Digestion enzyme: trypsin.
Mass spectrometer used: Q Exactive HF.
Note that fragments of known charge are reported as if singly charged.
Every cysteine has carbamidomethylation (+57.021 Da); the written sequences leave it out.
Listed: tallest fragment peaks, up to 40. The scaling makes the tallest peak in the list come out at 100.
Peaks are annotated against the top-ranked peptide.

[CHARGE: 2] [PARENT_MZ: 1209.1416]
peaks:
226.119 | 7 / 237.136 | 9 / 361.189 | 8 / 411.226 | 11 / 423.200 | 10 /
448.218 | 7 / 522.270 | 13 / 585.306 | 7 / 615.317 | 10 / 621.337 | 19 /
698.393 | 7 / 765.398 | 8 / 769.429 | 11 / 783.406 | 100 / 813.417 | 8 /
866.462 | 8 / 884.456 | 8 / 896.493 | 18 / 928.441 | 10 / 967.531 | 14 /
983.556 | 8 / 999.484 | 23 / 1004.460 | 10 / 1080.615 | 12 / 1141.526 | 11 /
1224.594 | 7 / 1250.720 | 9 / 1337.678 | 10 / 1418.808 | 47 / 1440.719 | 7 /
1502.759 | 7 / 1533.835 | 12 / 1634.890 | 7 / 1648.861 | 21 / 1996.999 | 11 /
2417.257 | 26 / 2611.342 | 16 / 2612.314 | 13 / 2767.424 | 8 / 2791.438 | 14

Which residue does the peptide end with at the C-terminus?
Lysine (K)

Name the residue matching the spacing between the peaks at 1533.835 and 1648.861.
gap=115.026; residue=aspartate (D); residue mass=115.027

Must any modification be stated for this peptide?
The answer is no.

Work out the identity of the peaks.
b3 = 226.119, y3 = 411.226, int. PGYGPL = 585.306, y5 = 615.317, y7-18 = 765.398, b8 = 769.429, y7 = 783.406, b9 = 884.456, y8 = 896.493, y9 = 967.531, b10 = 999.484, y10 = 1080.615, b13 = 1224.594, y12 = 1250.720, b14 = 1337.678, y14 = 1418.808, y15 = 1533.835, b17 = 1634.890, y16 = 1648.861

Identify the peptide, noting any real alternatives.
  APGYGPLIDDPAGLLALPAGFTYK: 99%